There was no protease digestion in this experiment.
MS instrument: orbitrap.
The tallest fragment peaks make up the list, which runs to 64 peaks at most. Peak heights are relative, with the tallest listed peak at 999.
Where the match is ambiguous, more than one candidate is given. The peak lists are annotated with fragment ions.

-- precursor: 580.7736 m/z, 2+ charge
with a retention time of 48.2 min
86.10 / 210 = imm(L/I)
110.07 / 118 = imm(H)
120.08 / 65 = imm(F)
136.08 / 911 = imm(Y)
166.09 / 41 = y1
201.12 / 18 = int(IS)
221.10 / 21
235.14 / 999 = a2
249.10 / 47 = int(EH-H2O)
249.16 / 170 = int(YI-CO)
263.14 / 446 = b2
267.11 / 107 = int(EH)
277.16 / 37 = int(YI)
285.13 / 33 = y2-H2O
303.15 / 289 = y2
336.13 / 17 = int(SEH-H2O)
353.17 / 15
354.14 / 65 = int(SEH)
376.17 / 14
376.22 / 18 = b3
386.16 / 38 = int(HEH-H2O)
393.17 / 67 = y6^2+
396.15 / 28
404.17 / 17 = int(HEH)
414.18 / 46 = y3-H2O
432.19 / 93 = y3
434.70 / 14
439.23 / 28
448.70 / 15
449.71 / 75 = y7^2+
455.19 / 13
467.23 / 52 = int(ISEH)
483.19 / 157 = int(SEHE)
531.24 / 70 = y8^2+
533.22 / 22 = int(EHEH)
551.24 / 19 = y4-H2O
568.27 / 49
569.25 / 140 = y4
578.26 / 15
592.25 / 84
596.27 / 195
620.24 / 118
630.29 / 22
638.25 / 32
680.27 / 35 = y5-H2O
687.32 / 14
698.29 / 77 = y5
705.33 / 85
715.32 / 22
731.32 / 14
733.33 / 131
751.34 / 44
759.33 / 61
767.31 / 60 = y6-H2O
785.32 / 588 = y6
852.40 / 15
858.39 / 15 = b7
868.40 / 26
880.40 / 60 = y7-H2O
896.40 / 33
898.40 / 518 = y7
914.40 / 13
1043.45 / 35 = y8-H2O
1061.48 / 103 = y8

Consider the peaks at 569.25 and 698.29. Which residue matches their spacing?
The residue matching the gap of 129.04 is glutamate (E), residue mass 129.04.

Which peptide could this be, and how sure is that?
VYISEHEHF
Probability: 99%
Close rivals: none close

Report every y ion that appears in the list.
y1, y2, y3, y4, y5, y6, y7 and y8.

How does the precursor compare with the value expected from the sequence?
m/z calculated: 580.7722. Resulting error: +2.4 ppm.

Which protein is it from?
Putative lipid scramblase CLPTM1 (CLPTM1, O96005), residues 107 to 115.